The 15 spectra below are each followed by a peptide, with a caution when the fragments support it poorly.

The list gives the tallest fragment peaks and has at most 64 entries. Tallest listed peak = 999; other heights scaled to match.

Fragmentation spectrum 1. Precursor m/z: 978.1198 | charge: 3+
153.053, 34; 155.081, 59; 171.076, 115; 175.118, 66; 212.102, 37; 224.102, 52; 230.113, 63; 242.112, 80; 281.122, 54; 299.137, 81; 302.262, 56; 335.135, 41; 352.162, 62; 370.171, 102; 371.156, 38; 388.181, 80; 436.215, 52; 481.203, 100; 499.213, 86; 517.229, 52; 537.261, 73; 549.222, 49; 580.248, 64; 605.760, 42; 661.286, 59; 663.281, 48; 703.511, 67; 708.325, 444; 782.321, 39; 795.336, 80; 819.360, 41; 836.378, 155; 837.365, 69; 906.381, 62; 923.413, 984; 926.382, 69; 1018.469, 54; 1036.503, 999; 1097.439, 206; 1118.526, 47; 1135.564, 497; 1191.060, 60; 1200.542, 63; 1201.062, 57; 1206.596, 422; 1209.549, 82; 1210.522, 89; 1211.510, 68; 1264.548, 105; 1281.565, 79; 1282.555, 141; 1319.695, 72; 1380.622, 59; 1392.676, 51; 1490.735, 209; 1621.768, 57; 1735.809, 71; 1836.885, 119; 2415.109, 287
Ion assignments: int(PG) (155.081) | y1 (175.118) | b3-H2O (212.102) | int(PGS-H2O) (224.102) | b3 (230.113) | int(PGS) (242.112) | b4-H2O (299.137) | b5-H2O (370.171) | int(EPGS) (371.156) | b5 (388.181) | y4 (436.215) | b6-H2O (499.213) | b6 (517.229) | y5 (537.261) | int(PGSSNH) (580.248) | y7 (708.325) | y8-NH3 (819.360) | y8 (836.378) | y9-NH3 (906.381) | y9 (923.413) | y10 (1036.503) | y11-NH3 (1118.526) | y11 (1135.564) | y12 (1206.596) | y13 (1319.695) | y15 (1490.735) | y16 (1621.768) | y17 (1735.809) | y18 (1836.885)
Candidate: GATSAEPGSSNHTNMGNLAVLSQGNTSSSR - confident

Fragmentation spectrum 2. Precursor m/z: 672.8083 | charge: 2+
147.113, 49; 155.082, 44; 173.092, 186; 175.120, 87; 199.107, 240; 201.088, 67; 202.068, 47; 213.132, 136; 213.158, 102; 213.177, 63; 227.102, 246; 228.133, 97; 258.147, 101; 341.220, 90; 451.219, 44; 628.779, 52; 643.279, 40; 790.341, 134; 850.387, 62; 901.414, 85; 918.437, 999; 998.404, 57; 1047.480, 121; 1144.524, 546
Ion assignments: y1 (147.113) | a2 (173.092) | int(EP-CO) (199.107) | b2 (201.088) | int(EP) (227.102) | y2-H2O (258.147) | y10-NH3++ (628.779) | y7-NH3 (901.414) | y7 (918.437) | y8 (1047.480) | y9 (1144.524)
Candidate: AEPEPMREEEK - fairly confident

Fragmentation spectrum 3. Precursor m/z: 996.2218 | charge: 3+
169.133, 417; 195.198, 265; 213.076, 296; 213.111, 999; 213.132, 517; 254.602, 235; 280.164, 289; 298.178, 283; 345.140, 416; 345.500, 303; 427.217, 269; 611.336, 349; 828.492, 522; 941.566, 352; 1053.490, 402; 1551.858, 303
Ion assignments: int(PVT-H2O) (280.164) | int(PVT) (298.178) | b3 (345.140) | int(PVTE) (427.217) | int(PVTEIA) (611.336) | y8 (828.492) | y9 (941.566) | b9 (1053.490)
Candidate: TQDVEYIFGIVGIPVTEIAIAAQQLGIK - tentative

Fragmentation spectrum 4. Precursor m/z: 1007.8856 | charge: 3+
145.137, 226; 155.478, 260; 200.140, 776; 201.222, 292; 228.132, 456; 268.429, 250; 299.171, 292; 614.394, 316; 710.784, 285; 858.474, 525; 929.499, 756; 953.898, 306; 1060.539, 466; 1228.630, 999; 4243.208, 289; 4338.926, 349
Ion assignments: a2 (200.140) | b2 (228.132) | b3 (299.171) | y5 (614.394) | y8-H2O (929.499)
Candidate: LNASRGFFATLVDVVVQSLGDAFPELKK - tentative

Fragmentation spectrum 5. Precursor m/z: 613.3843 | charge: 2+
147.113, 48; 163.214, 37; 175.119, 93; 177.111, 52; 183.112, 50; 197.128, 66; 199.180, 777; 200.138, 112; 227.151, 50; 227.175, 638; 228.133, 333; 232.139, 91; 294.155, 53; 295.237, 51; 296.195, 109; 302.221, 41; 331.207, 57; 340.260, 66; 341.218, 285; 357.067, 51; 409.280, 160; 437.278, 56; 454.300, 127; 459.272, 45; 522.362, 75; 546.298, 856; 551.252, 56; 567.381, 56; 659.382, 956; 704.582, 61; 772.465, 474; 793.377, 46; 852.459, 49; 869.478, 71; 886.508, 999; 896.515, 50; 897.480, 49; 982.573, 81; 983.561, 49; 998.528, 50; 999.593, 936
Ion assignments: y1 (175.119) | a2 (199.180) | int(LN-CO) (200.138) | b2 (227.175) | int(LN) (228.133) | y2 (232.139) | y3 (331.207) | b3 (340.260) | int(LLN) (341.218) | b4-NH3 (437.278) | b4 (454.300) | y5 (546.298) | b5 (567.381) | y6 (659.382) | y7 (772.465) | y8-NH3 (869.478) | y8 (886.508) | y9-NH3 (982.573) | y9 (999.593)
Candidate: LLLNLISQVGR - confident

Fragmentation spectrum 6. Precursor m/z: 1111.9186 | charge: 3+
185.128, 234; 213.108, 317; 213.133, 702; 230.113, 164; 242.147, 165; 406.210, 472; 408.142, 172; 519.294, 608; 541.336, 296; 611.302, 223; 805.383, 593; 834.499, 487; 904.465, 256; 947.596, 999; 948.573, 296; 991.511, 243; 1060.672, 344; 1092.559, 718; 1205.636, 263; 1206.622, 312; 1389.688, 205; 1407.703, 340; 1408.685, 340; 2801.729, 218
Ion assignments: b2 (185.128) | int(LGA) (242.147) | y4 (406.210) | int(YDE) (408.142) | y5 (519.294) | b5 (541.336) | b8 (834.499) | b9 (947.596) | y9 (991.511) | b10 (1060.672) | y10 (1092.559) | y11 (1205.636) | y13-H2O (1389.688) | y13 (1407.703)
Candidate: AILKDPPVILYDEATSSLDSITEETILGAMK - fairly confident

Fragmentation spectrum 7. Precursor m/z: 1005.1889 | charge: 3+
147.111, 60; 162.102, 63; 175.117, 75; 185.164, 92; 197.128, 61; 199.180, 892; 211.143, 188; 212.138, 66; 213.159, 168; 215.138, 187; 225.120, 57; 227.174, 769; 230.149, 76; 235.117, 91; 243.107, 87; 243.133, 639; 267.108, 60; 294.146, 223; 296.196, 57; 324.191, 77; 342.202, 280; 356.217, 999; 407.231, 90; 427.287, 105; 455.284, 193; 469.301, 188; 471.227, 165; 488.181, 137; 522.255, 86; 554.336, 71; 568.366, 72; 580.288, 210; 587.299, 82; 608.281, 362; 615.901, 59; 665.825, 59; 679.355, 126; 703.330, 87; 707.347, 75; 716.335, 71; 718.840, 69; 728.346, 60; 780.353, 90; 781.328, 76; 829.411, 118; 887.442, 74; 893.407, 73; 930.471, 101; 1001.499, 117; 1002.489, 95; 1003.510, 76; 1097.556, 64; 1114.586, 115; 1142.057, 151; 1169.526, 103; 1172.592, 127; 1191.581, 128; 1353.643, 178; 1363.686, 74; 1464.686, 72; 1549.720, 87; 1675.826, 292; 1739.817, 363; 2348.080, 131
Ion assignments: y1 (147.111) | a2 (199.180) | b2 (227.174) | y2-CH4SO (230.149) | y2 (294.146) | int(VVP) (296.196) | int(ELV-H2O) (324.191) | int(ELV) (342.202) | b3 (356.217) | y3 (407.231) | int(LELV) (455.284) | b4 (469.301) | int(PLME) (471.227) | y4 (522.255) | b5 (568.366) | y5-CH4SO (587.299) | int(PLMEH) (608.281) | y8-CH4SO (930.471) | y10-CH4SO (1114.586) | y15-CH4SO (1675.826) | y15 (1739.817)
Candidate: ILELVVPLMEHPSETFLATIEEDLM[+15.9949]K - fairly confident

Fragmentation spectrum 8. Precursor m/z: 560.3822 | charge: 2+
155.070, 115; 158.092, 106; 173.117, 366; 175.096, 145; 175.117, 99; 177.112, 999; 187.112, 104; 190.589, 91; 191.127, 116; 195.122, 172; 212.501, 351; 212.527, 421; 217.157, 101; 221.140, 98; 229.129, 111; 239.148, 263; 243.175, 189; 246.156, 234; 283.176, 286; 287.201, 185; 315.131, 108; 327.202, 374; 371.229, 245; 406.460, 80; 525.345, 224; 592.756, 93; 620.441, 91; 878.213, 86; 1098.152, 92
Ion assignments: no assignments
Candidate: no reliable match

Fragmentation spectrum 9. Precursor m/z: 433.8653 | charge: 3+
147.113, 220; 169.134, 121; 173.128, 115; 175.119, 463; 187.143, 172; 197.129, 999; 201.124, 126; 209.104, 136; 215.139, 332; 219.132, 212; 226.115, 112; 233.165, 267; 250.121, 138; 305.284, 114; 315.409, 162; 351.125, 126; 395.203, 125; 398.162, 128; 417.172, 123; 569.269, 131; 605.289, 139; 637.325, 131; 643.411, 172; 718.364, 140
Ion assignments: no assignments
Candidate: unassigned

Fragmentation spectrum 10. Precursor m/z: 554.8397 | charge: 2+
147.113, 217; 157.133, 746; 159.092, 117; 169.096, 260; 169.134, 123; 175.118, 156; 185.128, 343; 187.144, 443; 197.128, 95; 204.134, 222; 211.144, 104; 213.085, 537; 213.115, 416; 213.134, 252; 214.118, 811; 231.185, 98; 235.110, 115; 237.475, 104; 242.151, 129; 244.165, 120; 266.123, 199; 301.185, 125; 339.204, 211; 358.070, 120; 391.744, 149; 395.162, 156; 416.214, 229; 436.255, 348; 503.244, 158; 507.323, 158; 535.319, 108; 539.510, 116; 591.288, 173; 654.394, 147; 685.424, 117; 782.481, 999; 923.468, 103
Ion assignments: y1 (147.113) | b3 (214.118) | int(PIQ) (339.204) | y7++ (391.744) | int(PPIQ) (436.255) | y6 (685.424) | y7 (782.481)
Candidate: AAAIPPIQVTK - leaning

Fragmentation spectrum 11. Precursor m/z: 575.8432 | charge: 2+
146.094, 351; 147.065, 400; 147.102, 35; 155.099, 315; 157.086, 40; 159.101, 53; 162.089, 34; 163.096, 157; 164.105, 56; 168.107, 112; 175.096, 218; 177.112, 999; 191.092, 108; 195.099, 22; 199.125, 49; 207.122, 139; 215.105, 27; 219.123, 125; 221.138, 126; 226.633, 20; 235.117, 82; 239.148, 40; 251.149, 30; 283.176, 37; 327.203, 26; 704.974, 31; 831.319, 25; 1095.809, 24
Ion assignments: no assignments
Candidate: no peptide assigned

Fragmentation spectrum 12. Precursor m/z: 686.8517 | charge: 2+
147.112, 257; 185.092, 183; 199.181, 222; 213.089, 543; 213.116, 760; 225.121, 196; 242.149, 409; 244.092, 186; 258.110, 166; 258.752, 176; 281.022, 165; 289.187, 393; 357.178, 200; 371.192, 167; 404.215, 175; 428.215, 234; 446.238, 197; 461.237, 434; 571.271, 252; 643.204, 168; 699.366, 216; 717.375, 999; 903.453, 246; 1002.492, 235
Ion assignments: y1 (147.112) | b2-NH3 (225.121) | b2 (242.149) | int(QEV) (357.178) | b3 (371.192) | int(PSKEE) (571.271) | y6-H2O (699.366) | y6 (717.375)
Candidate: IQEVGEPSKEEK - fairly confident

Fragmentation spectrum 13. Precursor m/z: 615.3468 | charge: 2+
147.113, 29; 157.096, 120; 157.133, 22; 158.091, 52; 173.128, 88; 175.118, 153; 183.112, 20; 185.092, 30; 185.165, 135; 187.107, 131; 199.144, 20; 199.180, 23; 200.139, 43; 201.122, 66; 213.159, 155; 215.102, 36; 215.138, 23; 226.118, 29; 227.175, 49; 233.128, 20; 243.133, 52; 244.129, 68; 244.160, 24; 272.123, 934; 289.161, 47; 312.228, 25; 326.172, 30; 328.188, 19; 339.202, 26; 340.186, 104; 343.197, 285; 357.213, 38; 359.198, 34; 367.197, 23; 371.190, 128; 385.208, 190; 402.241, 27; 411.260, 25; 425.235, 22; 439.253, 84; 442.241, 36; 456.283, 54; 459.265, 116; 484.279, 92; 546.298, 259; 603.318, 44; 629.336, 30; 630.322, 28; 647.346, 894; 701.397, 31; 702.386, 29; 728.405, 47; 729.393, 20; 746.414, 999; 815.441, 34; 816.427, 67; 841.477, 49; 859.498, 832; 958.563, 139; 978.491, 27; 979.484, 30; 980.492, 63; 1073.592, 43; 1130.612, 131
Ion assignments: no assignments
Candidate: not identified

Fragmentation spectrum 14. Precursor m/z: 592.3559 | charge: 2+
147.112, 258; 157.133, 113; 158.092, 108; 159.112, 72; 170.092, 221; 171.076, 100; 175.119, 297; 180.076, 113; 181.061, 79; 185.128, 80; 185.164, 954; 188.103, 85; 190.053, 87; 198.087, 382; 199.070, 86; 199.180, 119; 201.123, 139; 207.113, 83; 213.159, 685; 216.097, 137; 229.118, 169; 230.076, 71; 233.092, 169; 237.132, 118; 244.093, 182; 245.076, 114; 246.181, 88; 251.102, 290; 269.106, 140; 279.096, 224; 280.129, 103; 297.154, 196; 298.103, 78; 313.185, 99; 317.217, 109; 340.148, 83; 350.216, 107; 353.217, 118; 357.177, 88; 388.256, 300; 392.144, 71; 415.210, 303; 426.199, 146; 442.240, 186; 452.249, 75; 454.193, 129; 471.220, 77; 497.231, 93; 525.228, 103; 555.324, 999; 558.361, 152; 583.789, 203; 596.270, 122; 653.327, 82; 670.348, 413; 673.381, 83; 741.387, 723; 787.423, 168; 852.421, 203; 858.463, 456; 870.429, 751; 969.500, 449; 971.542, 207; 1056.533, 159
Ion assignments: no assignments
Candidate: unassigned

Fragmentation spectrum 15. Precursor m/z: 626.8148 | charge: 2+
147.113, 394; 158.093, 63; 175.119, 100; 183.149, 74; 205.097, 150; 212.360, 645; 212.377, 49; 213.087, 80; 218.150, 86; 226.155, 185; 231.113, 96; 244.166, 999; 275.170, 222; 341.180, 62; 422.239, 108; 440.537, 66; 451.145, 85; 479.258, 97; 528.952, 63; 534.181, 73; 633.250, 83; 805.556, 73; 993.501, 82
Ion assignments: no assignments
Candidate: unassigned

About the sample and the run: The material is from Homo sapiens. The sample was digested using trypsin. Data acquired on Q Exactive HF. Fragments with a clear isotope pattern were recalculated as singly charged ions.